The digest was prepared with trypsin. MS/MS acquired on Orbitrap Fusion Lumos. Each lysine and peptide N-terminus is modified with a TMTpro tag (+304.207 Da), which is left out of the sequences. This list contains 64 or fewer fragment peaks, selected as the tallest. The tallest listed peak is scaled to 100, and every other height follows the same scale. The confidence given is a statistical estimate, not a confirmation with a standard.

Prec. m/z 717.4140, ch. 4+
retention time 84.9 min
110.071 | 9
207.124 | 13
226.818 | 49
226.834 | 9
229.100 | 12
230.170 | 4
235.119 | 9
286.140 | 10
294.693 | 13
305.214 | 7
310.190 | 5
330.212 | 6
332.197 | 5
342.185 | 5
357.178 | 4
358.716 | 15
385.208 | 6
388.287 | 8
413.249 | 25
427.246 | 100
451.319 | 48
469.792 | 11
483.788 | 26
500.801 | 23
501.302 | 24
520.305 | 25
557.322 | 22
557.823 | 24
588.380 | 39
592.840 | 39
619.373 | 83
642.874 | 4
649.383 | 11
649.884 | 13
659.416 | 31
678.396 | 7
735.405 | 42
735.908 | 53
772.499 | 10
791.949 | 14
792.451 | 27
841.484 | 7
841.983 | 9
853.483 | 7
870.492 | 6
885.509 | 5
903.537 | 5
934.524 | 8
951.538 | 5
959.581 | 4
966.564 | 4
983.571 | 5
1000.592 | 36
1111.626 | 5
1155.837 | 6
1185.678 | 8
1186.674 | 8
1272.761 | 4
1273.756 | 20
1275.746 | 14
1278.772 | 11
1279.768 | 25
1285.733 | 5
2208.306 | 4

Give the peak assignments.
110.071 = imm(H), 207.124 = internal PH-CO, 229.100 = internal PM, 235.119 = internal PH, 286.140 = internal IGD, 294.693 = y2 2+, 305.214 = intact tag, 330.212 = y3 2+, 332.197 = internal IFA, 342.185 = internal PML, 357.178 = internal AIGD, 385.208 = internal GDIV, 427.246 = b5 2+, 451.319 = y1, 483.788 = b6 2+, 500.801 = y6 2+, 501.302 = y6 2+ isotope, 520.305 = b2, 557.322 = b7 2+, 557.823 = b7 2+ isotope, 588.380 = y2, 592.840 = b8 2+, 619.373 = b3, 642.874 = y9 2+, 649.383 = b9 2+, 649.884 = b9 2+ isotope, 659.416 = y3, 735.405 = b11 2+, 735.908 = b11 2+ isotope, 772.499 = y4, 791.949 = b12 2+, 841.484 = b13 2+, 841.983 = y13 2+, 853.483 = b5, 903.537 = y5, 966.564 = b6, 983.571 = y6-NH3, 1000.592 = y6, 1111.626 = y7-NH3, 1185.678 = y8, 1186.674 = y8 isotope

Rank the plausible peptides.
TNVPHIFAIGDIVGQPMLAHK
Estimated confidence: almost certain